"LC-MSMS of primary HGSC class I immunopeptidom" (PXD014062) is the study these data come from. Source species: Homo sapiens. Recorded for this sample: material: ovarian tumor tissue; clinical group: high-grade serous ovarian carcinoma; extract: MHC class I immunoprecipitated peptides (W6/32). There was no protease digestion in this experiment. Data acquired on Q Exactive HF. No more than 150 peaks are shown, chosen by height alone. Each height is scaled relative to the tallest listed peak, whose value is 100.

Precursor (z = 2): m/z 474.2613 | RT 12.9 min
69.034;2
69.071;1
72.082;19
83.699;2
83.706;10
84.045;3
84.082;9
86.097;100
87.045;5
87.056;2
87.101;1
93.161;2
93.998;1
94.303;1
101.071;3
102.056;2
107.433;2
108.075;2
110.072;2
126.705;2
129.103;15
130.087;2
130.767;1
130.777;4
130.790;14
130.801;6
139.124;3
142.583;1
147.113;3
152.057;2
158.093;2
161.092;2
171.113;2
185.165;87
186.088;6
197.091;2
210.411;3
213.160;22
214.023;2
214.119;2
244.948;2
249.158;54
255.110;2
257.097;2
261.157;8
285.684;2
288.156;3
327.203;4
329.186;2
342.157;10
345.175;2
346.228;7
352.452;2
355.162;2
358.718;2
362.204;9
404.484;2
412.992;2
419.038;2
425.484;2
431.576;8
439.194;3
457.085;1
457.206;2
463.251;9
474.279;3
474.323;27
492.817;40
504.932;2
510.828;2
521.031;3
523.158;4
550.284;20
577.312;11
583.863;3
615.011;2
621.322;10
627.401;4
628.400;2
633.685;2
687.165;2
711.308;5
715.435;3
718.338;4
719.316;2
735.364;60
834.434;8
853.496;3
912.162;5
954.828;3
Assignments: 147.113 -> y1 +K, 261.157 -> y2 +N, 362.204 -> y3 +T, 463.251 -> y4 +T, 550.284 -> y5 +S, 621.322 -> y6 +A, 735.364 -> y7 +N, 834.434 -> y8 +V, 213.160 -> b2 +IV, 327.203 -> b3 +N, 129.103 -> y1-H2O, 130.087 -> y1-NH3, 345.175 -> y3-NH3, 718.338 -> y7-NH3, 185.165 -> a2, 158.093 -> int NA-CO, 186.088 -> int NA, 214.119 -> int VN, 72.082 -> Imm-V, 84.082 -> Imm-K-NH3, 86.097 -> Imm-L/I, 87.056 -> Imm-N, 87.101 -> Imm-L/I 13C
Best match: IVNASTTNK (0.99)
PTMs: none
Elemental formula: C39H70N12O15
Theoretical neutral mass: 946.5084 Da
Precursor mass error: -0.3 ppm
Backbone bonds with an ion: 8 of 8
Source protein: Synaptojanin-2 (SYNJ2, O15056)
Protein's organism: Homo sapiens
Residues whose order the peaks leave open: none